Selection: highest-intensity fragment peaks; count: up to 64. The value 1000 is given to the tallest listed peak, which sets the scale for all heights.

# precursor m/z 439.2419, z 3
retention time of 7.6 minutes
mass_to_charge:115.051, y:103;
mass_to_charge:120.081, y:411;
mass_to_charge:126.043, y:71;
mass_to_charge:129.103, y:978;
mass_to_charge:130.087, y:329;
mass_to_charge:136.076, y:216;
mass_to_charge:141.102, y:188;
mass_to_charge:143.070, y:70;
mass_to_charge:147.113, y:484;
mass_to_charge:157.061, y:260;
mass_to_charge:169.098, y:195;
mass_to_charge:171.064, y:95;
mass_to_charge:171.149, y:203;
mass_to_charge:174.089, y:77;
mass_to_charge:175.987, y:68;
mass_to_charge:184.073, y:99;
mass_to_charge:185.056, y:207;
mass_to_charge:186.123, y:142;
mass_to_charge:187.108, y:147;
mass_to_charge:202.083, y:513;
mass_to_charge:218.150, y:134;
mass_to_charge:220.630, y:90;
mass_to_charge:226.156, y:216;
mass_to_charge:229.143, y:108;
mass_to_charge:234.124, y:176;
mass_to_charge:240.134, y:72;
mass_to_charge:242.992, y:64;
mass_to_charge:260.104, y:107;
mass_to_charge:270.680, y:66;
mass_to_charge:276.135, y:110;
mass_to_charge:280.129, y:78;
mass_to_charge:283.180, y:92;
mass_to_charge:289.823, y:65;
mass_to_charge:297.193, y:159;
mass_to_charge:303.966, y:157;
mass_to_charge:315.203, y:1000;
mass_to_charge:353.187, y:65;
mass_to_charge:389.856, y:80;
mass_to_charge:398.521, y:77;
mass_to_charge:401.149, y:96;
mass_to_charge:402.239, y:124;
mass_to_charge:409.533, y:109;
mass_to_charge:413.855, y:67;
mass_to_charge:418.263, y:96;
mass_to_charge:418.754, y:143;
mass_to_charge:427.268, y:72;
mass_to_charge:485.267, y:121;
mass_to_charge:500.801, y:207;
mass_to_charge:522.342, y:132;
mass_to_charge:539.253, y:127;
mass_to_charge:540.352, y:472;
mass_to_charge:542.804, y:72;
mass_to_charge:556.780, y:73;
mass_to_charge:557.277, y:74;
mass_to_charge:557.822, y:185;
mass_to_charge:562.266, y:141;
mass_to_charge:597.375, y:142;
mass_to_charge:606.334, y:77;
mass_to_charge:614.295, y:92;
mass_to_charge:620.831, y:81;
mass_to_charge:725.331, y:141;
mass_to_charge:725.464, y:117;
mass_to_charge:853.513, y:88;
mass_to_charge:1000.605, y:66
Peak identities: immonium F 120.081 | y1-H2O 129.103 | y1-NH3 130.087 | internal PA-CO 141.102 | y1 147.113 | internal PA 169.098 | a2 174.089 | b2-H2O 184.073 | b2-NH3 185.056 | b2 202.083 | y2 218.150 | internal PK 226.156 | y5²⁺ 270.680 | internal FQ 276.135 | y3-H2O 297.193 | y3 315.203 | y7-NH3²⁺ 418.754 | y7²⁺ 427.268 | y8²⁺ 500.801 | y5 540.352 | y9²⁺ 557.822 | y10-NH3²⁺ 606.334 | y6 725.464
Best match: SNNFQK(+57.02)PKPAK
Confidence: fairly high, 90%
Formula: C58H94N18O17
Precursor mass error: -0.4 ppm
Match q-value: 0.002
Measured neutral mass: 1314.704 Da
Order taken from the database: S1-N2, P7-K8

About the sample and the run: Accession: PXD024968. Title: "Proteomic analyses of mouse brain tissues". The sample comes from Mus musculus. The protease used was trypsin. Mass spectrometer: Q Exactive HF. Fragmentation method: HCD.